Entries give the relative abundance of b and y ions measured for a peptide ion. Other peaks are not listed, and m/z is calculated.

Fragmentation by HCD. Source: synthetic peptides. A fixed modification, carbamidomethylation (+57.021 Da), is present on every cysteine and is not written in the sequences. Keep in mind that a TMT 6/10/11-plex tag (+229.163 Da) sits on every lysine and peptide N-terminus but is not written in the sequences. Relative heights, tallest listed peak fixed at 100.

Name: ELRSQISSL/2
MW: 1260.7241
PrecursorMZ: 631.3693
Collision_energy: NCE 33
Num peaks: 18
132.102 18 y1
219.134 54 y2
306.166 22 y3
358.219 27 b4++
359.213 46 b1
419.250 5 y4
422.248 42 b5++
472.297 11 b2
478.790 39 b6++
522.306 88 b7++
565.822 100 b8++
628.398 10 b3
715.430 8 b4
790.442 8 y7
843.489 6 b5
903.526 27 y8
956.573 11 b6
1043.605 10 b7

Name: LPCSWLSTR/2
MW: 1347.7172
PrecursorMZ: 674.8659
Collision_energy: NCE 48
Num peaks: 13
175.119 49 y1
276.167 10 y2
343.254 100 b1
363.199 11 y3
440.307 3 b2
476.283 7 y4
600.338 10 b3
662.362 5 y5
687.370 16 b4
749.394 6 y6
873.449 3 b5
909.425 4 y7
1006.477 11 y8

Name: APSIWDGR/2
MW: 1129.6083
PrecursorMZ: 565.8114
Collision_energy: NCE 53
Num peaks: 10
175.119 25 y1
232.140 100 y2
301.207 35 b1
347.167 3 y3
398.260 6 b2
485.292 21 b3
533.247 2 y4
598.376 2 b4
733.363 1 y6
830.416 1 y7

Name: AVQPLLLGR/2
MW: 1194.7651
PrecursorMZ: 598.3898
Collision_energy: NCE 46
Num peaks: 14
175.119 39 y1
232.140 12 y2
301.207 56 b1
345.224 9 y3
400.276 49 b2
458.309 8 y4
528.334 100 b3
571.393 3 y5
625.387 7 b4
668.445 20 y6
738.471 19 b5
796.504 4 y7
851.555 4 b6
895.572 5 y8

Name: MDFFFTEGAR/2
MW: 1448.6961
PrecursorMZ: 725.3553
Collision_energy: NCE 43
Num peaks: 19
175.119 71 y1
246.156 6 y2
303.178 63 y3
361.211 18 b1
414.206 2 y7++
432.220 9 y4
476.238 100 b2
533.268 8 y5
623.306 61 b3
680.336 9 y6
770.374 55 b4
827.405 10 y7
917.443 18 b5
974.473 40 y8
1018.491 5 b6
1089.500 11 y9
1147.533 2 b7
1204.555 2 b8
1275.592 4 b9